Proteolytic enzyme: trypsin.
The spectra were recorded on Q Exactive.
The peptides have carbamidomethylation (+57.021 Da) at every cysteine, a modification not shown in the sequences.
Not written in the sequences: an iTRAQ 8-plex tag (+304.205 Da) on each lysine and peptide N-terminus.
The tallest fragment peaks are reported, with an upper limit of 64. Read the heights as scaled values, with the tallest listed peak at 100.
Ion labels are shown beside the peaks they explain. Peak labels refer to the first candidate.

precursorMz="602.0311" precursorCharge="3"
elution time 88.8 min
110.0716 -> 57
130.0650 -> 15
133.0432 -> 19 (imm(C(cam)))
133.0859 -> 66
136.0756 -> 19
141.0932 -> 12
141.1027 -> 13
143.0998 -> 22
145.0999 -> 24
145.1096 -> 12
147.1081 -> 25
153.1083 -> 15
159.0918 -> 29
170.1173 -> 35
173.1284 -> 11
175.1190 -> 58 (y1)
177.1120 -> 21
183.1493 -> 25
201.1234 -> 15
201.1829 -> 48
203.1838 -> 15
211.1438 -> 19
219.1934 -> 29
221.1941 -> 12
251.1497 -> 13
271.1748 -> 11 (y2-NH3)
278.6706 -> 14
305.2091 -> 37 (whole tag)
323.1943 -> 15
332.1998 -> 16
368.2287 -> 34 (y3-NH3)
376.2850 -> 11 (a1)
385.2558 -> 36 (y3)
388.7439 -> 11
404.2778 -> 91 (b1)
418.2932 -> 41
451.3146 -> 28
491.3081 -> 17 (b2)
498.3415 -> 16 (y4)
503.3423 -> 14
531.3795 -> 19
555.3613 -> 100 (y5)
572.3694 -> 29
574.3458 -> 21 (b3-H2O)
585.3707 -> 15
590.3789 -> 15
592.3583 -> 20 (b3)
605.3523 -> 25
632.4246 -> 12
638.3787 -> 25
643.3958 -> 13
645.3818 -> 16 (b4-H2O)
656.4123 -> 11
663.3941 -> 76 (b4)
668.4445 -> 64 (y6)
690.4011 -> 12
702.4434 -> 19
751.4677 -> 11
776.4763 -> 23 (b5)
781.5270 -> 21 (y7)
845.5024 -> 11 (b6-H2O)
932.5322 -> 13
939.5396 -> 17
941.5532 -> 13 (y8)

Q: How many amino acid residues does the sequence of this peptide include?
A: Residue count: 14.

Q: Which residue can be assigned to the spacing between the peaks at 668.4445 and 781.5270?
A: The spacing of 113.0825 matches leucine or isoleucine (L/I), whose residue mass is 113.0841.

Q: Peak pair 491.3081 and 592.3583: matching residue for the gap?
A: The interval measures 101.0502 and matches threonine (T), residue mass 101.0477.

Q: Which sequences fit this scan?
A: VSTALSCLLGLPLR
P(correct): 90%